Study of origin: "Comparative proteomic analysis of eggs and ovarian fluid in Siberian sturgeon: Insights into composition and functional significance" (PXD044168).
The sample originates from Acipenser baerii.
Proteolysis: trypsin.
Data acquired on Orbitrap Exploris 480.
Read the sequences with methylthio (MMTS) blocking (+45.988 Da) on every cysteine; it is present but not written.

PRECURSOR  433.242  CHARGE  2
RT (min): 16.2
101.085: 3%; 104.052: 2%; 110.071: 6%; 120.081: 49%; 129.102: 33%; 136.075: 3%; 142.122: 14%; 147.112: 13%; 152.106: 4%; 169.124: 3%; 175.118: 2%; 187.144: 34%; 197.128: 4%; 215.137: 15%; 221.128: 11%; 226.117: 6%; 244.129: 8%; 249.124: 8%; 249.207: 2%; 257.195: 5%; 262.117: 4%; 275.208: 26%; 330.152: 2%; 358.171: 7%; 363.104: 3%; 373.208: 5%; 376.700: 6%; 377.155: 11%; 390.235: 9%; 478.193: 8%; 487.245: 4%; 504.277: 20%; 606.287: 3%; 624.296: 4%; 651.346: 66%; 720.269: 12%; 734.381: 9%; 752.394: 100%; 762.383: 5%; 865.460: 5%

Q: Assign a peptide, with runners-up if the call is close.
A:
  ITFNDKK (99%)

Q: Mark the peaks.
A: {"147.11": "y1 +K", "275.21": "y2 +K", "390.24": "y3 +D", "504.28": "y4 +N", "651.35": "y5 +F", "752.39": "y6 +T", "376.70": "y6++", "215.14": "b2 +IT", "129.10": "y1-H2O", "257.20": "y2-H2O", "373.21": "y3-NH3", "244.13": "y4-NH3++", "734.38": "y6-H2O", "197.13": "b2-H2O", "187.14": "a2", "221.13": "TF-CO internal", "249.12": "TF internal", "262.12": "FN internal", "358.17": "NDK internal", "478.19": "TFND internal", "120.08": "imm F"}